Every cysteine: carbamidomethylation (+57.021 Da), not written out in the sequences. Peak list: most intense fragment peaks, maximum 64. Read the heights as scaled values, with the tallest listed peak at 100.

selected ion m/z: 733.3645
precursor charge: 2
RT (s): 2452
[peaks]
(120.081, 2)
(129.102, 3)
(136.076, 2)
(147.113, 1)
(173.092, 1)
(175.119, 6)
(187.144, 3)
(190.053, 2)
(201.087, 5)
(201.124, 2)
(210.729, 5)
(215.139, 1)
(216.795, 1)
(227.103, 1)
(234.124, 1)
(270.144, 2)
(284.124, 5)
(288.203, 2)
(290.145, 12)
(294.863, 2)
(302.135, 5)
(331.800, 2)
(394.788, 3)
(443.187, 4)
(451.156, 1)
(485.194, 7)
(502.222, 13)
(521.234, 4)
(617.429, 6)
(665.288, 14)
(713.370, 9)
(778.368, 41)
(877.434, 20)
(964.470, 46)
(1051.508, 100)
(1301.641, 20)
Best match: AETLSSVLYPDDR
P(correct): 0.99
PTMs: none
Chemical formula: C63H100N16O24
Precursor error: +3.3 ppm
Share of listed intensity explained: 80%
Backbone bonds with an ion: 10 of 12
Observed mass: 1464.714 Da
Peak labels:
mz,ion
136.076,imm. Y
173.092,a2
175.119,y1
187.144,TL-CO internal
201.087,b2
201.124,LS internal
215.139,TL internal
284.124,b3-H2O
290.145,y2
302.135,b3
485.194,y4-NH3
502.222,y4
665.288,y5
778.368,y6
877.434,y7
964.470,y8
1051.508,y9

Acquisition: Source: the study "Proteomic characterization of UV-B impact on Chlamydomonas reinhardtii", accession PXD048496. The sample was prepared from Chlamydomonas reinhardtii. Recorded for this sample: material: cells, membrane-enriched pellet; treatment: control (UV-B blocked); time: 16 h; medium: High Salt Medium. Proteins were cut into peptides with trypsin. What were the spectra measured on? Q Exactive HF.